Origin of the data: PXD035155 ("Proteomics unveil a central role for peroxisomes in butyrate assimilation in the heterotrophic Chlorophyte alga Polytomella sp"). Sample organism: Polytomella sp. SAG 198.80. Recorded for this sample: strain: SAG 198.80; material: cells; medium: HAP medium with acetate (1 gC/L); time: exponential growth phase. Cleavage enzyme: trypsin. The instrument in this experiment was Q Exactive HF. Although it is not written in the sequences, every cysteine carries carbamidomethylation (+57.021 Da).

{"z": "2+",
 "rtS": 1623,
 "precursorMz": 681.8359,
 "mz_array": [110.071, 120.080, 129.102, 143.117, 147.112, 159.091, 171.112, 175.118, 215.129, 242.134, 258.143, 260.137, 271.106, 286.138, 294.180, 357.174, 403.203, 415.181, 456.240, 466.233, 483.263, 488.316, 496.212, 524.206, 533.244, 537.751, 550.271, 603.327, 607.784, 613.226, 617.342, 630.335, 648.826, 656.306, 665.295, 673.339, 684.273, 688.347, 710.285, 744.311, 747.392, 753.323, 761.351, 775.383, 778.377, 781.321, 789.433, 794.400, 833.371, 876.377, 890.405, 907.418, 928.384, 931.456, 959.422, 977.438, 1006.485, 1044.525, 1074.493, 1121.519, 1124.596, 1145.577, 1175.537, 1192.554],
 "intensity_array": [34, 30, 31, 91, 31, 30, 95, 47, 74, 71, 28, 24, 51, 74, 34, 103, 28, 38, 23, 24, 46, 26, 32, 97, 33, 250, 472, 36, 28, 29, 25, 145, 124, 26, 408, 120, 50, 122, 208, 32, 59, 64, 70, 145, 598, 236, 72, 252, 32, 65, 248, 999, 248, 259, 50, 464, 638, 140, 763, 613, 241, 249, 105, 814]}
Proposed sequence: AVADVEIDFNNR - 99%
Modified residues: none
Elemental formula: C58H91N17O21
Precursor error: -0.2 ppm
Share of listed intensity explained: 59%
Source protein: Uncharacterized protein (PPAR00522_LOCUS13724, A0A7S0V3E9)
Protein positions: 28-39
Peak assignments: {"175.118": "y1", "403.203": "y3", "550.271": "y4", "665.295": "y5", "778.377": "y6", "907.418": "y7", "1006.485": "y8", "1121.519": "y9", "1192.554": "y10", "171.112": "b2", "357.174": "b4", "456.240": "b5", "1074.493": "b10", "533.244": "y4-NH3", "761.351": "y6-NH3", "890.405": "y7-NH3", "1175.537": "y10-NH3", "143.117": "a2", "286.138": "internal VAD", "415.181": "internal ADVE", "120.080": "imm. F"}